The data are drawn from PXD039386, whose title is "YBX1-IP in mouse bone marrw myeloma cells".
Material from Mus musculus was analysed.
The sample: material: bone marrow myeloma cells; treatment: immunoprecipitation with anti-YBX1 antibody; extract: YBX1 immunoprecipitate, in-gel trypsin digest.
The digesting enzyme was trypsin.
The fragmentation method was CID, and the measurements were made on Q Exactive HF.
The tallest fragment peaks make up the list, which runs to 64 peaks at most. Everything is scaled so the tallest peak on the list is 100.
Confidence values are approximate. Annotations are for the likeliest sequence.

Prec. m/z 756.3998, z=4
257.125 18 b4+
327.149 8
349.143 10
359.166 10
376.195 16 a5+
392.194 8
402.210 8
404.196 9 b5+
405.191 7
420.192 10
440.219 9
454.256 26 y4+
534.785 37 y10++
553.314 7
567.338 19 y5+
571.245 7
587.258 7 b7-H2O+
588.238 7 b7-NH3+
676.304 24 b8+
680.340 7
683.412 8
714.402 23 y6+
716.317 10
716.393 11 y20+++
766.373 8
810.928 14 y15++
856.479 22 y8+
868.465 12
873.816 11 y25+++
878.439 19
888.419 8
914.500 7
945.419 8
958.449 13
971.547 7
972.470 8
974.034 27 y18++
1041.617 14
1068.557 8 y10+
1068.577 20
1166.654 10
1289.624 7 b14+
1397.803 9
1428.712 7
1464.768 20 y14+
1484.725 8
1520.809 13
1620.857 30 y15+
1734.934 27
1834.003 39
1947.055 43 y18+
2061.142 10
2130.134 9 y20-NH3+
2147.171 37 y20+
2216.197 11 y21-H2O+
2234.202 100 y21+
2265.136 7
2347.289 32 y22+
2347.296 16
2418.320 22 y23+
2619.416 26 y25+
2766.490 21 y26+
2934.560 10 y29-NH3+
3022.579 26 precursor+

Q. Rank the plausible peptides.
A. {"AGGAFSNALSSLNVLRPGEIPDAAFIHAAR": "confident, 99%"}

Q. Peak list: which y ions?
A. y4, y5, y6, y8, y10, y14, y15, y18, y20, y21, y22, y23, y25 and y26.

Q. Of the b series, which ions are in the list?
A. b4, b5, b8 and b14.

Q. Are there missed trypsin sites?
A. The peptide contains none.